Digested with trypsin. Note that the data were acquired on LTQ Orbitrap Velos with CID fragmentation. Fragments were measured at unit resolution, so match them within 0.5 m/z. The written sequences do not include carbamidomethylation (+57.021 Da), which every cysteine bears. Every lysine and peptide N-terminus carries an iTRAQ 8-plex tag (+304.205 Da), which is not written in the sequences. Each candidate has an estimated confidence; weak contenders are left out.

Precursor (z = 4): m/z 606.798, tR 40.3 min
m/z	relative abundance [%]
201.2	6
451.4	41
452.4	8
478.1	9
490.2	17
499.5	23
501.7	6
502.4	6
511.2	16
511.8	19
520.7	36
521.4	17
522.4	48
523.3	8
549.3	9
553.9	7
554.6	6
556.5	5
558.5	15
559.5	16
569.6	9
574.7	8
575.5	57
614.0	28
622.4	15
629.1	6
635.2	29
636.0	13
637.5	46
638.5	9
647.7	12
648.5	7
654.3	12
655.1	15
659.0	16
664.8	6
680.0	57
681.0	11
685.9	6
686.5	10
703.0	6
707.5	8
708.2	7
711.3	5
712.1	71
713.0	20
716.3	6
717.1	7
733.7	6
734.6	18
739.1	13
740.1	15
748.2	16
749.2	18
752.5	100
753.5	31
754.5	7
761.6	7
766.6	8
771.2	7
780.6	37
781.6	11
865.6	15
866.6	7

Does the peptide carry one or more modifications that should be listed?
Yes. Mods: oxidation on M1 and oxidation on M4.

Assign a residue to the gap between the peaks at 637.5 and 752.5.
Gap 115.0: aspartate (D), residue mass 115.0.

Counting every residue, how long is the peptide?
It contains 14 residues.

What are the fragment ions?
451.4 [y1]; 520.7 [b9 3+]; 522.4 [y2]; 523.3 [y2 13C]; 558.5 [b10 3+]; 559.5 [y7 2+]; 635.2 [b12 3+]; 637.5 [y3]; 638.5 [y3 13C]; 654.3 [b7 2+]; 703.0 [b8-H2O 2+]; 712.1 [b8 2+]; 752.5 [y4]; 753.5 [y4 13C]; 780.6 [b9 2+]; 865.6 [y5]; 866.6 [y5 13C]

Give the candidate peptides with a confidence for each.
M[Oxidation]REM[Oxidation]FFEDHIDDAK [0.99]

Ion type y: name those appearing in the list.
y1, y2, y3, y4, y5 and y7.

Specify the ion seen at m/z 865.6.
The ion at m/z 865.6 is y5, corresponding to the last 5 residues (IDDAK), charge 1+.